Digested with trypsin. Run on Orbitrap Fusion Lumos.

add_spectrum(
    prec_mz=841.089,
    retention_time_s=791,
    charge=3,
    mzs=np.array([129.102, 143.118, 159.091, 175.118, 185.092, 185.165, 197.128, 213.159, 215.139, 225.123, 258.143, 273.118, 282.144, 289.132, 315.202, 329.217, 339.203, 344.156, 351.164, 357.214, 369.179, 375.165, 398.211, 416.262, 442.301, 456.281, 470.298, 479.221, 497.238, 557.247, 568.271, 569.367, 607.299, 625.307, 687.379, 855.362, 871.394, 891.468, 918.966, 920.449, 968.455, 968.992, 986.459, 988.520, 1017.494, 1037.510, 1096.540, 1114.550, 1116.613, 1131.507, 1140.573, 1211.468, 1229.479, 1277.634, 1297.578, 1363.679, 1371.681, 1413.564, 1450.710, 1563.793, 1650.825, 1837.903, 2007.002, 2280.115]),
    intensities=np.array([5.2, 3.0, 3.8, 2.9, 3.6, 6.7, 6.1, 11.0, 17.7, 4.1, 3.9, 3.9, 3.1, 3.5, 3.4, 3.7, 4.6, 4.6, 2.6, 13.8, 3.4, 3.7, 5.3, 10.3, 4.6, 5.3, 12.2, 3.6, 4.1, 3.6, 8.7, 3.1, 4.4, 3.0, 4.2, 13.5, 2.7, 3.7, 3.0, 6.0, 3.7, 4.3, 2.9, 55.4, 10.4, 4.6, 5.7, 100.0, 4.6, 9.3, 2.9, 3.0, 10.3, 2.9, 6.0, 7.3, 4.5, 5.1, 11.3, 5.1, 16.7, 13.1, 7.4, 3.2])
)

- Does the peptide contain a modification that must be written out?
  Yes. Reportable: carbamidomethylation on C13.

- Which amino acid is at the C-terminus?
  That is arginine (R).

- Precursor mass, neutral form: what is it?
  A neutral mass of 2520.245 Da follows from (m/z − 1.00728) × 3.

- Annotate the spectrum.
  * 988.52 = y9
* 215.14 = a2
* 1650.83 = y15
* 1450.71 = y13
* 416.26 = y3
* 568.27 = b6-18
* 2007.00 = y18
* 1363.68 = y12
* 1563.79 = y14
* 344.16 = int. GSQA
* 1116.61 = y10
* 687.38 = y6
* 225.12 = b2-18
* 497.24 = b5-18
* 258.14 = int. IGS
* 273.12 = int. GSQ
* 159.09 = immonium W
* 891.47 = y8
* 369.18 = b4-18
* 282.14 = b3-18
* 175.12 = y1
* 1140.57 = b11-18

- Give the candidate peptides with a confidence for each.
  * EIGSQAVWSLSSC(+57.02)KPGFGVDQLR | 0.99

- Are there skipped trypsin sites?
  None present.

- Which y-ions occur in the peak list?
  y1, y3, y6, y8, y9, y10, y12, y13, y14, y15 and y18.

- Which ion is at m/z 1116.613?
  At m/z 1116.613 the ion is y10, which denotes the last 10 residues (KPGFGVDQLR), charge 1+.